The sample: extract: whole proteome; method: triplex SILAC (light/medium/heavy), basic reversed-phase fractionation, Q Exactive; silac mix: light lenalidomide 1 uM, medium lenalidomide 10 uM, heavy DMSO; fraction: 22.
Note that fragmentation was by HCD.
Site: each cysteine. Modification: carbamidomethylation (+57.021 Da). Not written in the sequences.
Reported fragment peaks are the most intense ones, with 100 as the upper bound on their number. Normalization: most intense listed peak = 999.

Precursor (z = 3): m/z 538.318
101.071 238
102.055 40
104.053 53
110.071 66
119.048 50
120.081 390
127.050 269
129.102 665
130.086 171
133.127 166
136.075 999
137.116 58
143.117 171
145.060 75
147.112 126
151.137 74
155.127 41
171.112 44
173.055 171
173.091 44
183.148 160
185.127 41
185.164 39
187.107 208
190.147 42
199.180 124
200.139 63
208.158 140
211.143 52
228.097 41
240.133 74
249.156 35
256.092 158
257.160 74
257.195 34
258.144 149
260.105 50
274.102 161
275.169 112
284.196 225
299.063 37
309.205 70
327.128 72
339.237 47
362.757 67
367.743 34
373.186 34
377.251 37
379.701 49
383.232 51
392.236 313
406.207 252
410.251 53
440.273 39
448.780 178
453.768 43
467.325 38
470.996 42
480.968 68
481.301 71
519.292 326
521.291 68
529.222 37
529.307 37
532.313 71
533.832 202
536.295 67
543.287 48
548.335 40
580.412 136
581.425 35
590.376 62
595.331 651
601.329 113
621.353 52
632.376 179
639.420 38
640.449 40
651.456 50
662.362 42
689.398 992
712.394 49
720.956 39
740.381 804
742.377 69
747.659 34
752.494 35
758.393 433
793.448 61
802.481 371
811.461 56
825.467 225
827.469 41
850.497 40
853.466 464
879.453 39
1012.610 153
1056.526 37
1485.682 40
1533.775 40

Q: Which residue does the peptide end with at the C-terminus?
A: Lysine, i.e. K.

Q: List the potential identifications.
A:
1. GDTAKKPIIGILMQK (confidence 0.99)

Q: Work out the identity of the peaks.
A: 101.071 is imm Q | 104.053 is imm M | 129.102 is y1-H2O | 130.086 is y1-NH3 | 145.060 is a2 | 147.112 is y1 | 173.055 is b2 | 256.092 is b3-H2O | 257.160 is y2-H2O | 258.144 is y2-NH3 | 274.102 is b3 | 275.169 is y2 | 284.196 is internal-IIG | 327.128 is b4-H2O | 339.237 is internal-KPI | 373.186 is internal-LMQ | 406.207 is y3 | 453.768 is b9-H2O++ | 480.968 is y13+++ | 481.301 is y13+++ M+1 | 519.292 is y4 | 532.313 is precursor-H2O+++ | 601.329 is b6 | 632.376 is y5 | 689.398 is y6 | 793.448 is b8-H2O | 802.481 is y7 | 811.461 is b8 | 1012.610 is y9